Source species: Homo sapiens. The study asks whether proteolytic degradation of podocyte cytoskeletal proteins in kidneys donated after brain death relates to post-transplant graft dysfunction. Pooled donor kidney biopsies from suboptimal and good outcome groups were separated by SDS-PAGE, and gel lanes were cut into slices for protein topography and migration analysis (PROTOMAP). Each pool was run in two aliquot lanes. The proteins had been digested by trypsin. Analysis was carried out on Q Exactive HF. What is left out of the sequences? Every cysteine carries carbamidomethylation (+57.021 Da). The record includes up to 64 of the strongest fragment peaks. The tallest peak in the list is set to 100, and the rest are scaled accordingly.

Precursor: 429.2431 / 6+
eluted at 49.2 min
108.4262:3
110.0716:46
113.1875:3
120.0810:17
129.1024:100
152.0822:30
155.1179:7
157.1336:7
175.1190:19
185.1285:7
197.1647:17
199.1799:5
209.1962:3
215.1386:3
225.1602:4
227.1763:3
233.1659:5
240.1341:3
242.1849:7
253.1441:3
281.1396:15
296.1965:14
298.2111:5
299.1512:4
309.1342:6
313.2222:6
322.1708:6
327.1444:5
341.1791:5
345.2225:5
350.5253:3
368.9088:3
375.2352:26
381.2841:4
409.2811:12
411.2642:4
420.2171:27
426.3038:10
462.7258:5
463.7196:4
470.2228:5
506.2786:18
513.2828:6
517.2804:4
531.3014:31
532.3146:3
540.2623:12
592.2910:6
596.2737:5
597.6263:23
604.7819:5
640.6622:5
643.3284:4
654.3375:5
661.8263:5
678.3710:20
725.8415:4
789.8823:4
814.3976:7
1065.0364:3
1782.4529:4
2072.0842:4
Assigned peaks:
  175.1190 y1 +R
  375.2352 y3 +TV
  506.2786 y4 +M
  643.3284 y5 +H
  322.1708 y5++
  814.3976 y7 +GN
  540.2623 y9++ +HQ
  604.7819 y10++ +E
  725.8415 y12++ +EI
  789.8823 y13++ +K
  597.6263 y15+++ +PD
  242.1849 b2 +KI
  313.2222 b3 +A
  426.3038 b4 +L
  462.7258 y8-H2O++
  596.2737 y10-NH3++
  225.1602 b2-NH3
  296.1965 b3-NH3
  409.2811 b4-NH3
  298.2111 internal IAL
  341.1791 internal KPD
  470.2228 internal PDKE
  110.0716 imm(H)
Peptide: KIALLLKPDKEIEHQGNHMTVR
Reliability: near certain, 99%
PTMs: none
Calculated monoisotopic mass: 2569.4163 Da
Precursor error: -0.5 ppm
Cleavages seen: 13 of 21
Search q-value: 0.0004
Protein's organism: Homo sapiens